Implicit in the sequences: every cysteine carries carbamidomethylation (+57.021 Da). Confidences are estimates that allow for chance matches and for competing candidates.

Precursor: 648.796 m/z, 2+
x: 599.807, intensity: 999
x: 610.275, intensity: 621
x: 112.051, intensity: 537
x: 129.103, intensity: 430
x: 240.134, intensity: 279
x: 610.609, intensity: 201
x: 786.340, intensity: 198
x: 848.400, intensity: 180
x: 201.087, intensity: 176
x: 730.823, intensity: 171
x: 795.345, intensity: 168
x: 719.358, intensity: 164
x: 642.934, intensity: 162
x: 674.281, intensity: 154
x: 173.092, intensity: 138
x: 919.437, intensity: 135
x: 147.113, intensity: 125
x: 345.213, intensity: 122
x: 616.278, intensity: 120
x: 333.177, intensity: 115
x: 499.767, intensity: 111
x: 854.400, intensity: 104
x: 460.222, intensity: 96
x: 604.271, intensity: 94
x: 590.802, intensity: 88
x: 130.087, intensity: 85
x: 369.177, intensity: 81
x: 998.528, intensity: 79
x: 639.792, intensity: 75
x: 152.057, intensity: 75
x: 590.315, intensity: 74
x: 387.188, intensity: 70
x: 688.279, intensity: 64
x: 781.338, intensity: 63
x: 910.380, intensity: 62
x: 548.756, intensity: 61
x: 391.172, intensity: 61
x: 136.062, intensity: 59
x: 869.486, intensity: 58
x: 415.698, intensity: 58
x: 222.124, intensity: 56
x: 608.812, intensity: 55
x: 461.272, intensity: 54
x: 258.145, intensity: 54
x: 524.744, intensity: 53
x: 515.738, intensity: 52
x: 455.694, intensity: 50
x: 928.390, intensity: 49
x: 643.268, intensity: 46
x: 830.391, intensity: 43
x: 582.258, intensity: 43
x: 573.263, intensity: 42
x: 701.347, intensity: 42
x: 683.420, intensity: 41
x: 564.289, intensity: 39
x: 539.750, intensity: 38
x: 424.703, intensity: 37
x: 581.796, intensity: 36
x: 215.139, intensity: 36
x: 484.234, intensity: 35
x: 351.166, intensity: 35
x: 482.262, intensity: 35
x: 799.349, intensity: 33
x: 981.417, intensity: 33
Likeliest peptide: AEEGEVRT(ph)PTK
Confidence: very high
Modifications: phosphorylation on T8 | Elemental formula: C50H86N15O23P | Calculated mass: 1295.5759 Da | Matched intensity: 36% | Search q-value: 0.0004 | Protein's organism: Homo sapiens | Order not shown by the fragments: A1-E2, G4-T8, P9-T10
Assignments:
m/z 147.113: y1
m/z 345.213: y3
m/z 484.234: y8 2+
m/z 548.756: y9 2+
m/z 201.087: b2
m/z 129.103: y1-H2O
m/z 130.087: y1-NH3
m/z 683.420: y6-H3PO4
m/z 869.486: y8-H3PO4
m/z 998.528: y9-H3PO4
m/z 499.767: y9-H3PO4 2+
m/z 539.750: y9-H2O 2+
m/z 564.289: y10-H3PO4 2+
m/z 604.271: y10-H2O 2+
m/z 854.400: b8-H3PO4
m/z 173.092: a2
m/z 599.807: precursor-H3PO4 2+
m/z 639.792: precursor-H2O 2+

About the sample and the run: Origin (species): Homo sapiens. Recorded for this sample: material: brain tissue, entorhinal cortex; clinical group: Alzheimer's disease (Braak stage III-IV); extract: Fe(III)-IMAC phosphopeptide enrichment. Proteins were proteolysed with trypsin. Instrument used: Q Exactive HF. Fragmentation used: HCD.